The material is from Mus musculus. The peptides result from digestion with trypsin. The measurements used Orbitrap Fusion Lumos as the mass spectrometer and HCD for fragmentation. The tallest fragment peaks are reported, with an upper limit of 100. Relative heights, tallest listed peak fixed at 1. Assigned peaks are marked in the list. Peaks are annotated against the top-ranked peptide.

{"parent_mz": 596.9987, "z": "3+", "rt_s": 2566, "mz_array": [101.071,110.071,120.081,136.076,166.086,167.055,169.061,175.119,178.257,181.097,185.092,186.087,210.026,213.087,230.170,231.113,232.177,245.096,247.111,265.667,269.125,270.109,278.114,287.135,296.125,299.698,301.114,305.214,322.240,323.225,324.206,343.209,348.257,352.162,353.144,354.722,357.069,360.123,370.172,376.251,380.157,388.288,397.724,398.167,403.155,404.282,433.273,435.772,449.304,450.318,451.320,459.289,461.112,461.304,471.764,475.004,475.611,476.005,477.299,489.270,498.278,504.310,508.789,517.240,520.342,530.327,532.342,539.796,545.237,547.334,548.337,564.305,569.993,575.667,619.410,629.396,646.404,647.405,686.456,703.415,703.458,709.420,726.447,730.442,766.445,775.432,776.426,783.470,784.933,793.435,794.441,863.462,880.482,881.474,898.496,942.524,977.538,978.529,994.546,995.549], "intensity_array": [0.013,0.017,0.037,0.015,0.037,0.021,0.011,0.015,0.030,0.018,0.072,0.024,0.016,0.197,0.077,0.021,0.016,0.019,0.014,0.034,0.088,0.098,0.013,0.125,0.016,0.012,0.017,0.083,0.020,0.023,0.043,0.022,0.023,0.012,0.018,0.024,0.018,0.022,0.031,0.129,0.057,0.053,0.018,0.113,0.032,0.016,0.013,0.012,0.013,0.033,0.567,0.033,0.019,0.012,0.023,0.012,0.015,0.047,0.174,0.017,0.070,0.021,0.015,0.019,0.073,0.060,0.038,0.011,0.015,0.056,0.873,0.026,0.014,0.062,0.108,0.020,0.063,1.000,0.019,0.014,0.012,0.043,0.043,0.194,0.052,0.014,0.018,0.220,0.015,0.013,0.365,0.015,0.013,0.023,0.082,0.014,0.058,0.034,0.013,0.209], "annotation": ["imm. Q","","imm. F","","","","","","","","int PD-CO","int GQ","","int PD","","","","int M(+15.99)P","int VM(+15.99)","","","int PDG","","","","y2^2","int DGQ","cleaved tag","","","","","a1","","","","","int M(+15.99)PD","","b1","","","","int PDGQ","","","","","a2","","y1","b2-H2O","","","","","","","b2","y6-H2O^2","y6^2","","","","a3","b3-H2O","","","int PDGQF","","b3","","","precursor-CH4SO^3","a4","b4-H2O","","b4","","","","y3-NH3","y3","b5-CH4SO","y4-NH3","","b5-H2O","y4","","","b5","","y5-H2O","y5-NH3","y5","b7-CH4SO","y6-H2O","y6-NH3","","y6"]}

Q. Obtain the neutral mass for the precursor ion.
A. 1787.974 Da, which is the difference m/z − 1.00728 multiplied by 3.

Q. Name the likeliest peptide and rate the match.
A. (+304.21)-ATAVM(+15.99)PDGQFK(+304.21) (99%)

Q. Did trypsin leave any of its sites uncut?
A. No missed cleavages.

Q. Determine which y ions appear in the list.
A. y1, y2, y3, y4, y5 and y6.

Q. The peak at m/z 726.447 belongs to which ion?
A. m/z 726.447 corresponds to y3, i.e. the last 3 residues (QFK), charge 1+.